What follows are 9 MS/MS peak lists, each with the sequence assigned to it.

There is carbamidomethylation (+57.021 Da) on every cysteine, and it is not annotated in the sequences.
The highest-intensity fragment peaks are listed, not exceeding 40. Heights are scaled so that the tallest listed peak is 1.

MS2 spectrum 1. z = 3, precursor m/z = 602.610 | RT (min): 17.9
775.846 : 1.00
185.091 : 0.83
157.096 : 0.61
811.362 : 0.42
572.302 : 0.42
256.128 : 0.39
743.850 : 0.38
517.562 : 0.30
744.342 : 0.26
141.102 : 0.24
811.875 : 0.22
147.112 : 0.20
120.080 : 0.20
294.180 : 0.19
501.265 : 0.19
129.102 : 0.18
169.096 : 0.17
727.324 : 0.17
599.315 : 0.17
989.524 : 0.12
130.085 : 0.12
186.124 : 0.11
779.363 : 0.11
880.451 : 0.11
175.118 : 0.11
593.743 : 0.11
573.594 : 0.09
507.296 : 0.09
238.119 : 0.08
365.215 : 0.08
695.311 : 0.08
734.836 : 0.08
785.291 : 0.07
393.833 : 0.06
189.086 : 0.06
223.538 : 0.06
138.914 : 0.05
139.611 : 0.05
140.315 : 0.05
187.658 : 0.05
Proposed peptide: SPAPSDM(+15.99)SHNSTAAAAFK [fairly high, 90%]
Assigned peaks:
147.112: y(1)
294.180: y(2)
365.215: y(3)
507.296: y(5)
880.451: y(9)
727.324: y(14)^2+
775.846: y(15)^2+
811.362: y(16)^2+
573.594: y(17)^3+
185.091: b(2)
256.128: b(3)
129.102: y(1)-H2O
130.085: y(1)-NH3
743.850: y(15)-CH4SO^2+
779.363: y(16)-CH4SO^2+
238.119: b(3)-H2O
157.096: a(2)
141.102: int. PA-CO
169.096: int. PA
189.086: int. ST
120.080: immonium F

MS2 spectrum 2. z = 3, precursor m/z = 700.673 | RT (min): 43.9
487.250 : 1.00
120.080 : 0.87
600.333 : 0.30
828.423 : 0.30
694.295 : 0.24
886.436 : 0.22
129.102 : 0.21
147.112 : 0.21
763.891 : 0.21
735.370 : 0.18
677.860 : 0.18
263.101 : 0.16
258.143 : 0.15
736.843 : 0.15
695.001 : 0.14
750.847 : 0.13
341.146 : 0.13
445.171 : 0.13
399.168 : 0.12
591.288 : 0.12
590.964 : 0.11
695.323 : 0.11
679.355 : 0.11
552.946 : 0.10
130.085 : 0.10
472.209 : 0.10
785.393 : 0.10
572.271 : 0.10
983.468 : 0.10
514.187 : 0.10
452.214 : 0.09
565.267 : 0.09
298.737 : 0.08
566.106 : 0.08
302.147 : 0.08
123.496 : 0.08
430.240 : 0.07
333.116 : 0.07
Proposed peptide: (-17.03)-QAFDSVDHKFNDIIPNEK [fairly high, 90%]
Assigned peaks:
147.112: y(1)
487.250: y(4)
600.333: y(5)
677.860: y(11)^2+
735.370: y(12)^2+
828.423: y(14)^2+
445.171: b(4)
694.295: b(12)^2+
750.847: b(13)^2+
129.102: y(1)-H2O
130.085: y(1)-NH3
258.143: y(2)-H2O
514.187: b(5)-H2O
302.147: a(3)
695.001: p-NH3^3+
263.101: int. FD
341.146: int. PNE
120.080: immonium F

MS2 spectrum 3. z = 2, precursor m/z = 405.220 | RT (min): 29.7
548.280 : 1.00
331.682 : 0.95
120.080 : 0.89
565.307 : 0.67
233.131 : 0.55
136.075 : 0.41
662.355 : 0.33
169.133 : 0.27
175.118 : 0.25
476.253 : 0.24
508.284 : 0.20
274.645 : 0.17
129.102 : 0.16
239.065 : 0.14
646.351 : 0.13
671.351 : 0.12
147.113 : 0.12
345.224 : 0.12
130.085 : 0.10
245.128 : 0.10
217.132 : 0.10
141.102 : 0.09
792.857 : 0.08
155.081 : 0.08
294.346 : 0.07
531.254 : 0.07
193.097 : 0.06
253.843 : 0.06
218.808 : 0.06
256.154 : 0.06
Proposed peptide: FPGYIGR [high, 99%]
Assigned peaks:
175.118: y(1)
345.224: y(3)
508.284: y(4)
565.307: y(5)
662.355: y(6)
331.682: y(6)^2+
245.128: b(2)
548.280: y(5)-NH3
274.645: y(5)-NH3^2+
217.132: a(2)
155.081: int. PG
120.080: immonium F
136.075: immonium Y

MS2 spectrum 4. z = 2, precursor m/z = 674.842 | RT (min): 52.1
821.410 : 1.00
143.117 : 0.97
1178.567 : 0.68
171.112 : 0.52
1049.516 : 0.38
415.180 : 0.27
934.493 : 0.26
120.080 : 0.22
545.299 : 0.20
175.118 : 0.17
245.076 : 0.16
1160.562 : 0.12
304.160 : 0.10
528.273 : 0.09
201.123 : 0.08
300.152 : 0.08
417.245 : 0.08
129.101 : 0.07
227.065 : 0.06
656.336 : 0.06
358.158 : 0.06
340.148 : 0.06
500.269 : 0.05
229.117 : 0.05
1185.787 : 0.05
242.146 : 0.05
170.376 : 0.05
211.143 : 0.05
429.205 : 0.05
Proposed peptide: AVEDIFEQLER [high, 99%]
Assigned peaks:
175.118: y(1)
304.160: y(2)
417.245: y(3)
545.299: y(4)
821.410: y(6)
934.493: y(7)
1049.516: y(8)
1178.567: y(9)
171.112: b(2)
300.152: b(3)
415.180: b(4)
528.273: b(5)
656.336: y(5)-H2O
1160.562: y(9)-H2O
143.117: a(2)
500.269: a(5)
201.123: int. VE-CO
227.065: int. ED-H2O
229.117: int. VE
245.076: int. ED
340.148: int. EDI-H2O
358.158: int. EDI
120.080: immonium F

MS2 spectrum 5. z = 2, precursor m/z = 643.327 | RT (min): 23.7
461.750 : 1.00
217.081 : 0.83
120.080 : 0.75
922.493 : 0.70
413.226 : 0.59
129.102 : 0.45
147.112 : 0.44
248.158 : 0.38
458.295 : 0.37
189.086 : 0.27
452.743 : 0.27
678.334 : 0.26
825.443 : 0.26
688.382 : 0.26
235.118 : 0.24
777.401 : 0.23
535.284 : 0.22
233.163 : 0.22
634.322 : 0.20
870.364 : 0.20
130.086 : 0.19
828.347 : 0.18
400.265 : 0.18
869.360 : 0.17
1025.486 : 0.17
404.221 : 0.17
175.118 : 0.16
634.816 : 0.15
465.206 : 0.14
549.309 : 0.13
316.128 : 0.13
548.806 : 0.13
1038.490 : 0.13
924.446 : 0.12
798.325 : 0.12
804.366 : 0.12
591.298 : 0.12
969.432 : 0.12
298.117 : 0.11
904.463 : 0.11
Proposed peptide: SEFPHTEPLTK [high, 99%]
Assigned peaks:
147.112: y(1)
248.158: y(2)
458.295: y(4)
688.382: y(6)
825.443: y(7)
413.226: y(7)^2+
922.493: y(8)
461.750: y(8)^2+
535.284: y(9)^2+
217.081: b(2)
828.347: b(7)
1038.490: b(9)
129.102: y(1)-H2O
130.086: y(1)-NH3
404.221: y(7)-H2O^2+
452.743: y(8)-H2O^2+
189.086: a(2)
634.322: p-H2O^2+
235.118: int. PH
465.206: int. PHTE
120.080: immonium F

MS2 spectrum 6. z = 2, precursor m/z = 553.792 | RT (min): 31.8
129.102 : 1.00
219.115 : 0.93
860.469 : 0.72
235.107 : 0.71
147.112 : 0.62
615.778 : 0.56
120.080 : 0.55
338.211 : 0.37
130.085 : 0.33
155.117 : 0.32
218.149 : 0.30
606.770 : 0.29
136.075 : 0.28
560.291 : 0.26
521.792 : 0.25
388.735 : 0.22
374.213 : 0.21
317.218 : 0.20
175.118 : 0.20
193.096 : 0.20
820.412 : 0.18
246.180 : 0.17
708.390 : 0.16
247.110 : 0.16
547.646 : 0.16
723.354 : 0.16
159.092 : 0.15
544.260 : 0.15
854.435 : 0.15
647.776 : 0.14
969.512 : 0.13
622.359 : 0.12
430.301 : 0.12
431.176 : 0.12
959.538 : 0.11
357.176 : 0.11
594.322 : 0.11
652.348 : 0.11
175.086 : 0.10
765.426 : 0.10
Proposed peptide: M(+15.99)VSDDILVAK [high, 99%]
Assigned peaks:
147.112: y(1)
218.149: y(2)
317.218: y(3)
430.301: y(4)
860.469: y(8)
959.538: y(9)
247.110: b(2)
129.102: y(1)-H2O
130.085: y(1)-NH3
219.115: a(2)
521.792: p-CH4SO^2+
431.176: int. SDDI

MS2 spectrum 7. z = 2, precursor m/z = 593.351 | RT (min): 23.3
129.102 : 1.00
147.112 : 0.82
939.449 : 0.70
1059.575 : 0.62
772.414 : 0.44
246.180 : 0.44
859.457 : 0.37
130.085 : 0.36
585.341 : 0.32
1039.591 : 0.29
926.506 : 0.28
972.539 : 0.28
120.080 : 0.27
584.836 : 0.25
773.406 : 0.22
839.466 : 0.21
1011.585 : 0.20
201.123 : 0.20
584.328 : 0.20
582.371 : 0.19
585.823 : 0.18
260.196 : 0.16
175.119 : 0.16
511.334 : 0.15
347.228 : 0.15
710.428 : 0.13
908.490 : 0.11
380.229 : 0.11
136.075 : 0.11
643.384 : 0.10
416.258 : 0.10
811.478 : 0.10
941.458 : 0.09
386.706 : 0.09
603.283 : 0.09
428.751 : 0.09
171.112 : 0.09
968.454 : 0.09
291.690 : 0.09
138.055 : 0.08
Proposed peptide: RALGIAQESLK [high, 99%]
Assigned peaks:
147.112: y(1)
260.196: y(2)
347.228: y(3)
511.334: b(5)
582.371: b(6)
291.690: b(6)^2+
710.428: b(7)
839.466: b(8)
926.506: b(9)
1039.591: b(10)
129.102: y(1)-H2O
130.085: y(1)-NH3
1011.585: y(10)-H2O
908.490: b(9)-H2O
811.478: a(8)
584.836: p-NH3^2+
585.341: p-NH3^2+ isotope

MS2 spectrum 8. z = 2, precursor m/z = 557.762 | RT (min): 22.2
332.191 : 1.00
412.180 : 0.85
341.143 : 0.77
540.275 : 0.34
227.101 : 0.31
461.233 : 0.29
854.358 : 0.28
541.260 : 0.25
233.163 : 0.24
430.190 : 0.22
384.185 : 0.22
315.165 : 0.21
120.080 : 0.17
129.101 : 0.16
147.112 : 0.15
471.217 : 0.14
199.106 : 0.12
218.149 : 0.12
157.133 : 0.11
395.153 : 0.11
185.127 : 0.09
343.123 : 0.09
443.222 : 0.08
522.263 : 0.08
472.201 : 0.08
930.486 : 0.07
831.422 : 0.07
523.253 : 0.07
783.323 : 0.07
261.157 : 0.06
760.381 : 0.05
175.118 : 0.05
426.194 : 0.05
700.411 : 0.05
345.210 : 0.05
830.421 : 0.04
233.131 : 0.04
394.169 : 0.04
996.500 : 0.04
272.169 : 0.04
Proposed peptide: FIASNYEDR [fairly high, 90%]
Assigned peaks:
175.118: y(1)
783.323: y(6)
854.358: y(7)
261.157: b(2)
332.191: b(3)
233.163: a(2)
120.080: immonium F

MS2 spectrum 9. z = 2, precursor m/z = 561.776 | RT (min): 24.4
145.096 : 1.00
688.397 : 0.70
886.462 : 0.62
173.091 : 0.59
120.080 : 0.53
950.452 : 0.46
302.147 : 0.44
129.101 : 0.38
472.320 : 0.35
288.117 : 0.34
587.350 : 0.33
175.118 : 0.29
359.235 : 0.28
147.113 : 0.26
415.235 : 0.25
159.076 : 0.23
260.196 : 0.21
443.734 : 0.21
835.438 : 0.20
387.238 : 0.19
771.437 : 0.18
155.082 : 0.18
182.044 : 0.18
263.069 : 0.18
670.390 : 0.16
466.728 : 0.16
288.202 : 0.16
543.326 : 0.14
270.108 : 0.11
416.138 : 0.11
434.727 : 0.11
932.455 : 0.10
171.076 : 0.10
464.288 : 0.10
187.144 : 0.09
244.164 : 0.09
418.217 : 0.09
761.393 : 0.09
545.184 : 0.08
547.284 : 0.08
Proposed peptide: TADM(+15.99)TDIALR [high, 99%]
Assigned peaks:
175.118: y(1)
288.202: y(2)
359.235: y(3)
472.320: y(4)
587.350: y(5)
688.397: y(6)
835.438: y(7)
418.217: y(7)^2+
950.452: y(8)
173.091: b(2)
288.117: b(3)
670.390: y(6)-H2O
886.462: y(8)-CH4SO
932.455: y(8)-H2O
466.728: y(8)-H2O^2+
155.082: b(2)-H2O
270.108: b(3)-H2O
145.096: a(2)
263.069: int. DM(+15.99)

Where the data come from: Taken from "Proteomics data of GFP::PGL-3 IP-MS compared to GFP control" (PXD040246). The sample was prepared from Caenorhabditis elegans. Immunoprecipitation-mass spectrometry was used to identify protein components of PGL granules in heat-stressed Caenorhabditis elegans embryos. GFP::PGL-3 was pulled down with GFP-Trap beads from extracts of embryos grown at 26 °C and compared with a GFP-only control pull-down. The sample: material: embryos; treatment: heat stress (26 °C); extract: GFP-Trap immunoprecipitation. Digestion was done with trypsin. Precursors were fragmented using HCD; instrument: Orbitrap Exploris 480.